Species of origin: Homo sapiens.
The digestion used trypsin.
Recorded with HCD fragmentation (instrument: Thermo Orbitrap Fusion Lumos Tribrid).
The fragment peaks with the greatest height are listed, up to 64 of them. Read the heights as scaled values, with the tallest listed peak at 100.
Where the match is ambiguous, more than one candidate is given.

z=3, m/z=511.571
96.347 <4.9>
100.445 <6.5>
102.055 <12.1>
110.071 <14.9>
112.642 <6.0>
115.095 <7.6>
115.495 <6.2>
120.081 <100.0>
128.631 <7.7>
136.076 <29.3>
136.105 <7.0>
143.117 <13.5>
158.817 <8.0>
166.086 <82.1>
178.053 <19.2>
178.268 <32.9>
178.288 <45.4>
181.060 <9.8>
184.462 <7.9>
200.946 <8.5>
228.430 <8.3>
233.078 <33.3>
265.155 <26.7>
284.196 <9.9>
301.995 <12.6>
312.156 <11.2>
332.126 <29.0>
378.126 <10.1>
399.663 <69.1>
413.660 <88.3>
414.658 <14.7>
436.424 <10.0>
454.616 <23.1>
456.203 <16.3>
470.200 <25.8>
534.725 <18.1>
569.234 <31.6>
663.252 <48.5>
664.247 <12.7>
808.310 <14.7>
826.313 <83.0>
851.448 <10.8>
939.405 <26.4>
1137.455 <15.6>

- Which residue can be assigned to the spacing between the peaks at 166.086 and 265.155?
  The gap comes to 99.069. The residue that fits is valine (V), residue mass 99.068.

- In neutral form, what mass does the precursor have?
  First m/z − 1.00728, then × 3: 1531.691 Da.

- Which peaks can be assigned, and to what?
  166.086 is y1; 265.155 is y2; 663.252 is b6; 332.126 is b6^2; 826.313 is b7; 413.660 is b7^2; 939.405 is b8; 470.200 is b8^2; 534.725 is b9^2; 808.310 is b7-H2O; 1137.455 is b10-H2O; 569.234 is b10-H2O^2; 102.055 is E immonium; 110.071 is H immonium; 120.081 is F immonium; 136.076 is Y immonium

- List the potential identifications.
  HSHEGDYLESIVF
Conf.: 99%

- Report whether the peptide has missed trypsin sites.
  None were missed.

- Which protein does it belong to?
  Twinfilin-1 (TWF1, Q12792), residues 243 to 255.

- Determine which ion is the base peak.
  The ion F immonium gives the peak at m/z 120.081; it corresponds to the immonium ion of phenylalanine.

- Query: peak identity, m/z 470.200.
  Assignment for m/z 470.200: b8^2, i.e. the first 8 residues (HSHEGDYL), charge 2+.